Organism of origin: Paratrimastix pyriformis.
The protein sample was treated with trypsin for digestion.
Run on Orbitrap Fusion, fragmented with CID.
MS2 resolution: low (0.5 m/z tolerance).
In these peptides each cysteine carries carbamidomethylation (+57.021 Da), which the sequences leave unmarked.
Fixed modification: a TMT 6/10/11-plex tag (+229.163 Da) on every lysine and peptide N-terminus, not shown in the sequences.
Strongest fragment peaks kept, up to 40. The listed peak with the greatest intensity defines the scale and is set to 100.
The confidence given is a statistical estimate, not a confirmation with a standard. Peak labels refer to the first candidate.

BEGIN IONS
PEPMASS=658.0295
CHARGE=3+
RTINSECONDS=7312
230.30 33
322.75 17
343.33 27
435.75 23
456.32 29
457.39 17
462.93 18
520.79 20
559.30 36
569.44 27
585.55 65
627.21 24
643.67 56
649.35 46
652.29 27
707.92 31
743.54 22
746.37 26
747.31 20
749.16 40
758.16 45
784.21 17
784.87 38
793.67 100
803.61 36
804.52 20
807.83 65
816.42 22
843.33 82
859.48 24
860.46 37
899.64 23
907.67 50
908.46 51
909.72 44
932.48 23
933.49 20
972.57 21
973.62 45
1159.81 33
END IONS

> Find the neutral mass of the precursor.
In daltons, 1971.067, from (m/z − 1.00728) × 3.

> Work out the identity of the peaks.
{"322.75": "b3(2+)", "435.75": "b5(2+)", "520.79": "b7(2+)", "559.30": "y5", "585.55": "b8(2+)", "627.21": "b3-NH3", "652.29": "prec-H2O(3+)", "758.16": "b11(2+)", "793.67": "b12(2+)", "803.61": "y7", "804.52": "y7 isotope", "807.83": "y14(2+)", "843.33": "b13(2+)", "899.64": "b14(2+)", "932.48": "y8"}

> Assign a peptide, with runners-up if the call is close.
1) EERPEAVEMLTAVLR (confident)

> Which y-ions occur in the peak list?
y5, y7, y8 and y14.

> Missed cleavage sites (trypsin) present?
Zero missed sites.

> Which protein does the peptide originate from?
Transmembrane protein (PAPYR_6318, A0ABQ8UFK2), residues 1858 to 1872.